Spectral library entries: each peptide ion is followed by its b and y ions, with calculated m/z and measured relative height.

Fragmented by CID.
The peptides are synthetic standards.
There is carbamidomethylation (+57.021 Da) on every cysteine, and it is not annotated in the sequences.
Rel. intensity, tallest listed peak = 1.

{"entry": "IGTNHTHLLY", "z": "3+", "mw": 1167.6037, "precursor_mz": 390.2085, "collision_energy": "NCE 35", "peaks": [[171.1128, 0.022, "b2"], [182.0812, 0.361, "y1"], [262.1348, 0.013, "b5^2+"], [272.1605, 0.001, "b3"], [273.1577, 0.001, "y4^2+"], [295.1652, 0.070, "y2"], [381.1881, 0.059, "b7^2+"], [386.2034, 0.001, "b4"], [392.2110, 0.001, "y6^2+"], [408.2493, 0.006, "y3"], [437.7301, 0.504, "b8^2+"], [449.2325, 0.006, "y7^2+"], [494.2722, 0.768, "b9^2+"], [499.7563, 0.106, "y8^2+"], [523.2623, 0.001, "b5"], [528.2671, 1.000, "y9^2+"], [545.3082, 0.003, "y4"], [624.3100, 0.001, "b6"], [646.3559, 0.011, "y5"], [761.3689, 0.021, "b7"], [783.4148, 0.002, "y6"], [874.4530, 0.020, "b8"]]}

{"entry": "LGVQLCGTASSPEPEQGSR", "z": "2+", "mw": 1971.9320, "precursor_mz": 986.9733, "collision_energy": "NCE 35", "peaks": [[270.1812, 0.001, "b3"], [319.1725, 0.036, "y3"], [398.2398, 0.049, "b4"], [447.2310, 0.091, "y4"], [493.7305, 0.006, "y9^2+"], [511.3239, 0.056, "b5"], [537.2465, 0.010, "y10^2+"], [576.2736, 0.007, "y5"], [623.2889, 0.003, "y12^2+"], [671.3545, 0.066, "b6"], [673.3264, 0.938, "y6"], [728.3760, 0.035, "b7"], [731.8150, 0.009, "y14^2+"], [788.3570, 0.021, "y15^2+"], [802.3690, 0.060, "y7"], [829.4236, 0.071, "b8"], [852.3863, 0.062, "y16^2+"], [899.4218, 1.000, "y8"], [900.4608, 0.475, "b9"], [901.9205, 0.078, "y17^2+"], [930.4313, 0.006, "y18^2+"], [986.4537, 0.003, "y9"], [1073.4858, 0.576, "y10"], [1074.5248, 0.347, "b11"], [1144.5229, 0.312, "y11"], [1171.5776, 0.012, "b12"], [1245.5706, 0.104, "y12"], [1300.6201, 0.316, "b13"], [1302.5920, 0.337, "y13"], [1397.6730, 0.006, "b14"], [1462.6227, 0.303, "y14"], [1526.7156, 0.048, "b15"], [1575.7068, 0.114, "y15"], [1654.7742, 0.056, "b16"], [1703.7654, 0.004, "y16"], [1711.7955, 0.021, "b17"], [1798.8276, 0.025, "b18"]]}

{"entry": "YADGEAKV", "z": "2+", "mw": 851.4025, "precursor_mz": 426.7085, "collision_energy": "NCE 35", "peaks": [[235.1077, 0.395, "b2"], [246.1812, 0.029, "y2"], [252.1448, 0.001, "y5^2+"], [309.6583, 0.005, "y6^2+"], [317.2183, 0.119, "y3"], [345.1768, 0.002, "y7^2+"], [350.1347, 0.119, "b3"], [368.1690, 0.067, "b7^2+"], [407.1561, 0.013, "b4"], [446.2609, 0.020, "y4"], [503.2824, 0.157, "y5"], [536.1987, 0.066, "b5"], [607.2358, 0.062, "b6"], [618.3093, 1.000, "y6"], [689.3464, 0.147, "y7"], [735.3308, 0.143, "b7"]]}

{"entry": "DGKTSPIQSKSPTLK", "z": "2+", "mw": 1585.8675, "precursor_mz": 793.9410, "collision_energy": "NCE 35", "peaks": [[260.1969, 0.027, "y2"], [301.1506, 0.030, "b3"], [350.1872, 0.001, "b7^2+"], [361.2445, 0.015, "y3"], [402.1983, 0.047, "b4"], [414.2165, 0.019, "b8^2+"], [457.7325, 0.002, "b9^2+"], [458.2973, 0.124, "y4"], [489.2303, 0.081, "b5"], [501.3031, 0.016, "y9^2+"], [545.3293, 0.115, "y5"], [549.8295, 0.060, "y10^2+"], [565.2960, 0.016, "b11^2+"], [586.2831, 0.026, "b6"], [593.3455, 0.036, "y11^2+"], [613.8224, 0.024, "b12^2+"], [643.8694, 0.094, "y12^2+"], [664.3463, 0.041, "b13^2+"], [673.4243, 0.064, "y6"], [699.3672, 0.082, "b7"], [707.9169, 0.090, "y13^2+"], [720.8883, 0.219, "b14^2+"], [736.4276, 1.000, "y14^2+"], [760.4564, 0.148, "y7"]]}

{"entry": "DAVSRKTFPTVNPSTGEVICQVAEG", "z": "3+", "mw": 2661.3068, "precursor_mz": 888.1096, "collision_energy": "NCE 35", "peaks": [[265.1401, 0.006, "b5^2+"], [276.1190, 0.038, "y3"], [286.1397, 0.010, "b3"], [329.1876, 0.044, "b6^2+"], [373.1718, 0.023, "b4"], [375.1874, 0.014, "y4"], [379.7114, 0.011, "b7^2+"], [453.2456, 0.052, "b8^2+"], [503.2460, 0.069, "y5"], [529.2729, 0.065, "b5"], [552.2958, 0.034, "b10^2+"], [601.8300, 0.437, "b11^2+"], [657.3679, 0.060, "b6"], [658.8515, 0.543, "b12^2+"], [663.2767, 0.136, "y6"], [707.3779, 0.067, "b13^2+"], [750.8939, 0.145, "b14^2+"], [758.4155, 0.103, "b7"], [776.3607, 0.133, "y7"], [801.4177, 0.339, "b15^2+"], [829.9285, 0.079, "b16^2+"], [875.4291, 0.047, "y8"], [905.4839, 0.051, "b8"], [943.9839, 0.302, "b18^2+"], [1000.5260, 0.757, "b19^2+"], [1002.5367, 0.062, "b9"], [1004.4717, 0.023, "y9"], [1061.4932, 0.076, "y10"], [1067.5278, 0.024, "y20^2+"], [1080.5414, 0.245, "b20^2+"], [1103.5844, 0.465, "b10"], [1144.5706, 0.455, "b21^2+"], [1145.5785, 0.267, "y21^2+"], [1162.5409, 0.026, "y11"], [1189.0945, 0.047, "y22^2+"], [1194.1049, 1.000, "b22^2+"], [1202.6528, 0.051, "b11"], [1229.6234, 0.818, "b23^2+"], [1238.6287, 0.021, "y23^2+"], [1249.5729, 0.030, "y12"], [1294.1447, 0.018, "b24^2+"], [1316.6957, 0.011, "b12"], [1346.6256, 0.173, "y13"], [1460.6686, 0.130, "y14"], [1559.7369, 0.008, "y15"], [1601.8282, 0.002, "b15"], [1757.8374, 0.014, "y17"]]}

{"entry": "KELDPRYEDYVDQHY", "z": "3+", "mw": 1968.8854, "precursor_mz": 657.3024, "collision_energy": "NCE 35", "peaks": [[224.1030, 0.001, "y3^2+"], [258.1448, 0.008, "b2"], [292.1579, 0.001, "b5^2+"], [319.1401, 0.006, "y2"], [331.1506, 0.001, "y5^2+"], [370.2085, 0.017, "b6^2+"], [371.2289, 0.005, "b3"], [447.1987, 0.021, "y3"], [470.1958, 0.009, "y7^2+"], [486.2558, 0.283, "b4"], [516.2615, 0.004, "b8^2+"], [534.7171, 0.002, "y8^2+"], [562.2256, 0.005, "y4"], [573.7749, 0.011, "b9^2+"], [583.3086, 0.002, "b5"], [616.2487, 0.001, "y9^2+"], [661.2940, 0.025, "y5"], [694.2993, 0.001, "y10^2+"], [704.8408, 0.006, "b11^2+"], [739.4097, 0.001, "b6"], [742.8257, 1.000, "y11^2+"], [762.3542, 0.075, "b12^2+"], [800.3392, 0.003, "y12^2+"], [824.3574, 0.025, "y6"], [826.3835, 0.027, "b13^2+"], [856.8812, 0.014, "y13^2+"], [894.9130, 0.005, "b14^2+"], [902.4730, 0.001, "b7"], [921.4025, 0.058, "y14^2+"], [939.3843, 0.003, "y7"], [1031.5156, 0.001, "b8"], [1068.4269, 0.001, "y8"], [1146.5426, 0.001, "b9"], [1231.4902, 0.001, "y9"], [1309.6060, 0.001, "b10"], [1408.6743, 0.001, "b11"], [1484.6440, 0.001, "y11"], [1523.7013, 0.001, "b12"]]}